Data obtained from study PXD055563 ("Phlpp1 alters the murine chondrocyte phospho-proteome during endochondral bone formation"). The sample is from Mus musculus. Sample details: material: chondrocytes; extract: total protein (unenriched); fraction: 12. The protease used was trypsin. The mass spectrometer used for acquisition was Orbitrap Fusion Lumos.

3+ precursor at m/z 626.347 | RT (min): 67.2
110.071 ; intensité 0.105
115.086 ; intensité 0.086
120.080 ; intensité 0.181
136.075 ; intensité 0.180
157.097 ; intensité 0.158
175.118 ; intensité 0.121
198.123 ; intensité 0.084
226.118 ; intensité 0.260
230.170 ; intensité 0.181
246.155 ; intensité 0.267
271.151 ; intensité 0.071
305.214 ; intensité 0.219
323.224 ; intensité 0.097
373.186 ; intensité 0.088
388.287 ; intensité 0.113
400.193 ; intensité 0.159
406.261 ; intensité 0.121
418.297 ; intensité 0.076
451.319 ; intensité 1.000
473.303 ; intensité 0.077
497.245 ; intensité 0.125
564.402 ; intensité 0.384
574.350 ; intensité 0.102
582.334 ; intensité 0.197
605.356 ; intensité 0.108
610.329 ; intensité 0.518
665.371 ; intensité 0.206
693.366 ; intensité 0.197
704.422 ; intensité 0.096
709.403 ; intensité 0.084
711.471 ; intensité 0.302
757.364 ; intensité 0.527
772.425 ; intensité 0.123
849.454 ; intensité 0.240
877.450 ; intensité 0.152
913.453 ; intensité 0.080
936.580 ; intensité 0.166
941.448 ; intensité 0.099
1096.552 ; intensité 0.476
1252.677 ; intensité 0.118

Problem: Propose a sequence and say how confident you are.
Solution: NREPLM[Oxidation]PSPQFIK[TMTpro]
Reliability: 0.99

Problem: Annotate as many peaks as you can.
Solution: y(1) at 451.319, y(2) at 564.402, y(3) at 711.471, y(5) at 936.580, b(2) at 271.151, b(3) at 400.193, b(4) at 497.245, b(5) at 610.329, b(6) at 757.364, b(8) at 941.448, b(6)-CH4SO at 693.366, b(8)-CH4SO at 877.450, a(5) at 582.334, a(8) at 913.453, int. PQ-CO at 198.123, int. PQ at 226.118, int. PQF at 373.186, immonium F at 120.080, cleaved tag at 305.214

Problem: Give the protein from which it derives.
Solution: Mitochondrial import receptor subunit TOM70 (Tomm70, Q9CZW5), residues 249 to 261; it is shared, with other genes numbering 1.

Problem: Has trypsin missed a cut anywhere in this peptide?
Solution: After R2; 1 in total.

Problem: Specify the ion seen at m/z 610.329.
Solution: m/z 610.329 is assigned as b(5), that is, the first 5 residues (NREPL), charge 1+.

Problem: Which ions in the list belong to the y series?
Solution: y1, y2, y3 and y5.